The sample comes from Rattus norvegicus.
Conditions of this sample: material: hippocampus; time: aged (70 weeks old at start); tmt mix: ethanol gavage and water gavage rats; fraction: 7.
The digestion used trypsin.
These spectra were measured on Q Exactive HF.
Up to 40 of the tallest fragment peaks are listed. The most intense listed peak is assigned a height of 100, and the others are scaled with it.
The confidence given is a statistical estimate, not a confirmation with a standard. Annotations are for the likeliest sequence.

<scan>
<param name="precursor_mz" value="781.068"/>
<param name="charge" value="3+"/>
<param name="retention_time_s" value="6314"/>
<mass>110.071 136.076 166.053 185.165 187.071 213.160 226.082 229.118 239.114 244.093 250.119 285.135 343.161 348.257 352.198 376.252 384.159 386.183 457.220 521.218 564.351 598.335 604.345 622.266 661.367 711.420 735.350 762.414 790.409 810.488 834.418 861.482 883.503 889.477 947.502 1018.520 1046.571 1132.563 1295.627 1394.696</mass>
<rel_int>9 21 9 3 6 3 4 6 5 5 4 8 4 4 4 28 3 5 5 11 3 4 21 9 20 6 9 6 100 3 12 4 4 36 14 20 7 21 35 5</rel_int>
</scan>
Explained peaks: 110.071 (imm. H); 136.076 (imm. Y); 166.053 (y1); 185.165 (int. VI-CO); 187.071 (int. GE); 213.160 (int. VI); 226.082 (int. EN-H2O); 229.118 (int. EV); 239.114 (int. TH); 244.093 (int. EN); 285.135 (int. HF); 343.161 (int. VEN); 348.257 (a1); 352.198 (int. LTH); 376.252 (b1); 384.159 (y3); 386.183 (int. THF); 457.220 (y4-CH4SO); 521.218 (y4); 604.345 (b3); 622.266 (y5); 661.367 (b4); 735.350 (y6); 762.414 (a5); 790.409 (b5); 834.418 (y7); 861.482 (a6); 883.503 (y8-CH4SO); 889.477 (b6); 947.502 (y8); 1018.520 (b7); 1046.571 (y9); 1132.563 (b8); 1295.627 (b9); 1394.696 (b10)
Top hit: [TMTpro]-APMGEVENYVIVLTHFAM[Oxidation]
Confidence: almost certain
Chemical formula: C100[13C]7H166N22[15N]2O30S2
Theoretical neutral mass: 2340.1819 Da
Explained intensity: 96%
Cleavages seen: 15 of 17
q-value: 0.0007
Source protein: Tenascin-R (Tnr, Q05546)
Location: 973-990
Neutral mass: 2340.182 Da